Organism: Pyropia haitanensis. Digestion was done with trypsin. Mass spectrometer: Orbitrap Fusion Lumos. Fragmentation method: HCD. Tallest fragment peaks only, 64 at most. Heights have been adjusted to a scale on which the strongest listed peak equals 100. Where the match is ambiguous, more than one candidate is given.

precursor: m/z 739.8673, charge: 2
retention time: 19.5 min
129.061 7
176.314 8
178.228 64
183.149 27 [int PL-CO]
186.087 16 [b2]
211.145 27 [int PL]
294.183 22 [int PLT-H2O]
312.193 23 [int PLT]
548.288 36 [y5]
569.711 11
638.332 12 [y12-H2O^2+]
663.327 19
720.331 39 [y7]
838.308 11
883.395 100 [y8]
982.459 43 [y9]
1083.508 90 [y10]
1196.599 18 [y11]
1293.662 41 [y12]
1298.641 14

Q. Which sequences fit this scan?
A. GQPLTVYGDGSQTR
Estimated probability: 99%
Also possible: n/a